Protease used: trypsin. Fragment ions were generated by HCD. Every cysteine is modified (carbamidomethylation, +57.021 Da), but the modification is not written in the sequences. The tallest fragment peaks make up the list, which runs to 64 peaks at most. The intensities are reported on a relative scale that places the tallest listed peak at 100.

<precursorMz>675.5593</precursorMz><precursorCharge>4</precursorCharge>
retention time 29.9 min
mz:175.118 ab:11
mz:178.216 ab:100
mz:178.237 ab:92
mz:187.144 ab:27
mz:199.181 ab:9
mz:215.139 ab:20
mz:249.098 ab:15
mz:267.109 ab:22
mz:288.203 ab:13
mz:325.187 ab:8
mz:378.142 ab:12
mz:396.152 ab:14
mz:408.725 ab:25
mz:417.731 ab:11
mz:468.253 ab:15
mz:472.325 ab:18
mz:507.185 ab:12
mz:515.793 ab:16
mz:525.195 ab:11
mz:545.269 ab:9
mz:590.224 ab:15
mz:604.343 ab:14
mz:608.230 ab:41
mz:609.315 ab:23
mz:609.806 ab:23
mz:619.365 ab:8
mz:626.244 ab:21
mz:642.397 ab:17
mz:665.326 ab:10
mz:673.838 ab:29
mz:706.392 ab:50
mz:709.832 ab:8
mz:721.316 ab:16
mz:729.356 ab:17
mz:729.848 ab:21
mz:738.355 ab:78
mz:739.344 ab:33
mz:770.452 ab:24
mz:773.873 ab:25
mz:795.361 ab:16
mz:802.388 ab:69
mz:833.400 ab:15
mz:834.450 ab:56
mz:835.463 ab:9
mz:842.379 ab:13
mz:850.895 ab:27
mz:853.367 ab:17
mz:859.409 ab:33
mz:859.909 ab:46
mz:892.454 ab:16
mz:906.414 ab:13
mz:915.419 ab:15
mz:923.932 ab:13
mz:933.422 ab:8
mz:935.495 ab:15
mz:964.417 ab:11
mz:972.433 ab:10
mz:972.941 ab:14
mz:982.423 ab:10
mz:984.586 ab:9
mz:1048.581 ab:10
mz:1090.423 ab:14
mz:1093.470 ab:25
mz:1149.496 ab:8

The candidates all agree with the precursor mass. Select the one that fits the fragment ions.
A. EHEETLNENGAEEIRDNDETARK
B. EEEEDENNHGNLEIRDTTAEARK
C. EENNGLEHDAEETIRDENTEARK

A, that is, EHEETLNENGAEEIRDNDETARK. b and y ions matched: 13 for A, 1 for B and 2 for C.

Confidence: 99%
Interpreted peaks:
y5	604.34
y10++	609.32
y11++	673.84
y12++	738.36
y13++	773.87
y14++	802.39
y15++	859.41
y16++	923.93
b2	267.11
b3	396.15
b4	525.20
b5	626.24
b7	853.37
y11-NH3++	665.33
y12-H2O++	729.36
y12-NH3++	729.85
y15-NH3++	850.90
y16-NH3++	915.42
y17-NH3++	972.43
b2-H2O	249.10
b3-H2O	378.14
b4-H2O	507.19
b5-H2O	608.23
b6-H2O	721.32
internal TL-CO	187.14
internal TL	215.14
y15++ isotope	859.91
y17-NH3++ isotope	972.94